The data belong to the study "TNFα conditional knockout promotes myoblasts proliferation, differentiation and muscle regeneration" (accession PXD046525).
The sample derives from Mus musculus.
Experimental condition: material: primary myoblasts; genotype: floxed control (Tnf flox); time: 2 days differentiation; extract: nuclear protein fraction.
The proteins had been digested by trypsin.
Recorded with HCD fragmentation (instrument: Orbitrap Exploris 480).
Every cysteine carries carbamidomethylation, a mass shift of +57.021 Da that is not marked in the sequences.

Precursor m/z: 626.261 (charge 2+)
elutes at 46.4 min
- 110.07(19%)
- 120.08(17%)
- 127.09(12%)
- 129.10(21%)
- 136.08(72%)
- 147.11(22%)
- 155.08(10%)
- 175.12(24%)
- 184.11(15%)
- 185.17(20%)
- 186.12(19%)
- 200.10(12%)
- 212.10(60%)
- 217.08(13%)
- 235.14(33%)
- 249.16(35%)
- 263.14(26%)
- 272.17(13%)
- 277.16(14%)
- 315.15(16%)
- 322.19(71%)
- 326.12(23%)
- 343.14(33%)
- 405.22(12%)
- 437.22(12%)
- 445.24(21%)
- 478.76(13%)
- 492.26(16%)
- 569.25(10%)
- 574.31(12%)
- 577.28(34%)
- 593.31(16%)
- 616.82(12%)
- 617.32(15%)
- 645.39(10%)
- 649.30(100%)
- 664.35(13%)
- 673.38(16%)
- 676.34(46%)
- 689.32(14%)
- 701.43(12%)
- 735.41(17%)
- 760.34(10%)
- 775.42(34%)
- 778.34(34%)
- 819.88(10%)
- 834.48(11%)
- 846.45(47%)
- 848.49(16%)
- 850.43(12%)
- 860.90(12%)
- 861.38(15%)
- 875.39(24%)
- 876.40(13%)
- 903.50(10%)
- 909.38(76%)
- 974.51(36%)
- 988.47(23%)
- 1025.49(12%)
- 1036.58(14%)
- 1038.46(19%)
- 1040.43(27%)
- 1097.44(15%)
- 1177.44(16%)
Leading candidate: GTEEGSCPVCR 60%
Observed mass: 1250.507 Da
What each peak is:
- 110.07(19%) <n/a>
- 120.08(17%) <n/a>
- 127.09(12%) <n/a>
- 129.10(21%) <n/a>
- 136.08(72%) <n/a>
- 147.11(22%) <n/a>
- 155.08(10%) <n/a>
- 175.12(24%) <y1>
- 184.11(15%) <n/a>
- 185.17(20%) <n/a>
- 186.12(19%) <n/a>
- 200.10(12%) <n/a>
- 212.10(60%) <n/a>
- 217.08(13%) <n/a>
- 235.14(33%) <n/a>
- 249.16(35%) <n/a>
- 263.14(26%) <n/a>
- 272.17(13%) <n/a>
- 277.16(14%) <n/a>
- 315.15(16%) <n/a>
- 322.19(71%) <n/a>
- 326.12(23%) <n/a>
- 343.14(33%) <n/a>
- 405.22(12%) <n/a>
- 437.22(12%) <n/a>
- 445.24(21%) <n/a>
- 478.76(13%) <n/a>
- 492.26(16%) <n/a>
- 569.25(10%) <n/a>
- 574.31(12%) <n/a>
- 577.28(34%) <n/a>
- 593.31(16%) <n/a>
- 616.82(12%) <n/a>
- 617.32(15%) <n/a>
- 645.39(10%) <n/a>
- 649.30(100%) <n/a>
- 664.35(13%) <n/a>
- 673.38(16%) <n/a>
- 676.34(46%) <n/a>
- 689.32(14%) <n/a>
- 701.43(12%) <n/a>
- 735.41(17%) <n/a>
- 760.34(10%) <n/a>
- 775.42(34%) <n/a>
- 778.34(34%) <y6>
- 819.88(10%) <n/a>
- 834.48(11%) <n/a>
- 846.45(47%) <n/a>
- 848.49(16%) <n/a>
- 850.43(12%) <n/a>
- 860.90(12%) <n/a>
- 861.38(15%) <n/a>
- 875.39(24%) <n/a>
- 876.40(13%) <n/a>
- 903.50(10%) <n/a>
- 909.38(76%) <n/a>
- 974.51(36%) <n/a>
- 988.47(23%) <n/a>
- 1025.49(12%) <n/a>
- 1036.58(14%) <n/a>
- 1038.46(19%) <n/a>
- 1040.43(27%) <n/a>
- 1097.44(15%) <n/a>
- 1177.44(16%) <y10-NH3>